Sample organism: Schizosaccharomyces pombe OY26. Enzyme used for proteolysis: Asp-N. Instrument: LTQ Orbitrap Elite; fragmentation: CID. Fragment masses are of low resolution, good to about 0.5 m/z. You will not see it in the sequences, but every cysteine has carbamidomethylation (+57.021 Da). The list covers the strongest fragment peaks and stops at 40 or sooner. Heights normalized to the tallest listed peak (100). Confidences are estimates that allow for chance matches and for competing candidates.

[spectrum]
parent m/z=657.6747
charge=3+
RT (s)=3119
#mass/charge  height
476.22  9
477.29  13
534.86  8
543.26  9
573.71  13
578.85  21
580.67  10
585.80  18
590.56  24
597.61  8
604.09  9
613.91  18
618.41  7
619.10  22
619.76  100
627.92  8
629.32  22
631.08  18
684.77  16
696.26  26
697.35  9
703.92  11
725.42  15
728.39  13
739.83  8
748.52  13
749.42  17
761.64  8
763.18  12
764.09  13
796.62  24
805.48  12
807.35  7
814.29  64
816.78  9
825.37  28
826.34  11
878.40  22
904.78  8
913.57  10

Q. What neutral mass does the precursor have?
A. In daltons, 1970.002, from (m/z − 1.00728) × 3.

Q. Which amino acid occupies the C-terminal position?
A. Lysine (K)

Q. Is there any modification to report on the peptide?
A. No reportable modification.

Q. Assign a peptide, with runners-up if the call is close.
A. DTKMKVISDKEGYESLK 99%

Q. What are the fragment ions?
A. y4+ or b4+ = 476.22; y8++ = 477.29; y9++ = 534.86; y16+++ = 619.76; y6+ = 696.26; y6+ iso1 = 697.35; y13++ or b13++ = 748.52; y7-H2O+ = 807.35; y14++ = 814.29; y7+ = 825.37; y7+ iso1 = 826.34

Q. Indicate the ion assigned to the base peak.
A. Ion: y16+++. m/z: 619.76. Corresponds to the last 16 residues (TKMKVISDKEGYESLK), charge 3+.

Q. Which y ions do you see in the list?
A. y6, y7, y8, y9, y14 and y16.

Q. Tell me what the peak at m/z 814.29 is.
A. The peak at m/z 814.29 is y14++: the last 14 residues (MKVISDKEGYESLK), charge 2+.